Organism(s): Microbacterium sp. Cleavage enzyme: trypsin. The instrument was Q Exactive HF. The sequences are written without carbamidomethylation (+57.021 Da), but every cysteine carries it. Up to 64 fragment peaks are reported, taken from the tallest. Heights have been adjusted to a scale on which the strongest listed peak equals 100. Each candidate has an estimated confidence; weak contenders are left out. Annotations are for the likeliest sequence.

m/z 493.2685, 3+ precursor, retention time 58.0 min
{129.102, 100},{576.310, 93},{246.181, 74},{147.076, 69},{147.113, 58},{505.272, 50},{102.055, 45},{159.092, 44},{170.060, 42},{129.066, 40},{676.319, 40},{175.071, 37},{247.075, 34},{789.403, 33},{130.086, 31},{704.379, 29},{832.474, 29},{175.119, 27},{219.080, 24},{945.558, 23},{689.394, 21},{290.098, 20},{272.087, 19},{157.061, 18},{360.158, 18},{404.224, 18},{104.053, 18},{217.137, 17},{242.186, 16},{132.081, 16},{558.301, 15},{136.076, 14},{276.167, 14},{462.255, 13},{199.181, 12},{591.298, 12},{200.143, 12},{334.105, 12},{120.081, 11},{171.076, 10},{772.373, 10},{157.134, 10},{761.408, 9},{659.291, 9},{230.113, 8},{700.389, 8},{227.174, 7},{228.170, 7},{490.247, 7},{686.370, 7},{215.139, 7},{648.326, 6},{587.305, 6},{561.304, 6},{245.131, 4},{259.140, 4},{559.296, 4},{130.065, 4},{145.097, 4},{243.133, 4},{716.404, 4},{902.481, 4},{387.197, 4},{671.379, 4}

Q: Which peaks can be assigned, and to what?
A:
175.12 → y1+ +R
276.17 → y2+ +T
404.22 → y3+ +Q
505.27 → y4+ +T
576.31 → y5+ +A
689.39 → y6+ +L
676.32 → b5+
789.40 → b6+ +L
902.48 → b7+ +L
259.14 → y2-NH3+
387.20 → y3-NH3+
558.30 → y5-H2O+
671.38 → y6-H2O+
659.29 → b5-NH3+
772.37 → b6-NH3+
648.33 → a5+
761.41 → a6+
102.06 → imm(E)
120.08 → imm(F)
159.09 → imm(W)

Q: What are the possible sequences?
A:
  WGRFELLATQTR, 99%
Likely interfering peptide: SSDMILKLETDVK/3 at m/z 493.60, with y1+ 147.11, b2+ 175.07, y2+ 246.18, b3+ 290.10, y4+ 462.26, y5+ 591.30, y6+ 704.38, y7+ 832.47, y8+ 945.56